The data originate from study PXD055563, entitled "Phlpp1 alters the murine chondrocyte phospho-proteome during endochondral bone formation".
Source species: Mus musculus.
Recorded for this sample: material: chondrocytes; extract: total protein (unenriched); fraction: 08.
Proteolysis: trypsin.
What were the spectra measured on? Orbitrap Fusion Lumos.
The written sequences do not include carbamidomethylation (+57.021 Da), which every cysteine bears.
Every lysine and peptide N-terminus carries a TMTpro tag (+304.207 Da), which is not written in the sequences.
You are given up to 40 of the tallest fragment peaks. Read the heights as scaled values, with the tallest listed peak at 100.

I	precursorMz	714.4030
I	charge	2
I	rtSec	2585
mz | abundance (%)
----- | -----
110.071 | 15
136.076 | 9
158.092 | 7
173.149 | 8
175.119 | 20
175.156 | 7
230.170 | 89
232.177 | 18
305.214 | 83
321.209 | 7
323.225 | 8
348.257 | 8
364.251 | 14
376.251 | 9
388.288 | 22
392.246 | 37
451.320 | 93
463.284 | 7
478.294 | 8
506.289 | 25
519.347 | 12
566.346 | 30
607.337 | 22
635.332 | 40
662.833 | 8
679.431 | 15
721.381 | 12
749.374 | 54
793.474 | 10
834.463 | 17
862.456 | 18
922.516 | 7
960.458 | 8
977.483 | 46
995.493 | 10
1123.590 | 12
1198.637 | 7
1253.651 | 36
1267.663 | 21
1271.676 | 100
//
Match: SNENLDK
Certainty: near certain, 99%
Chemical formula: C48[13C]14H104N12[15N]4O21 | Monoisotopic mass: 1426.7913 Da | Error: +0.1 ppm | Intensity explained: 55% | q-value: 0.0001 | From protein: UAP56-interacting factor (Fyttd1, Q91Z49) | Position in protein: 23-29
Explained peaks:
intact tag	305.214
a1+	364.251
b1+	392.246
y1+	451.320
a2+	478.294
b2+	506.289
y2+	566.346
a3+	607.337
b3+	635.332
y3+	679.431
a4+	721.381
b4+	749.374
y4+	793.474
a5+	834.463
b5+	862.456
y5+	922.516
b6-NH3+	960.458
b6+	977.483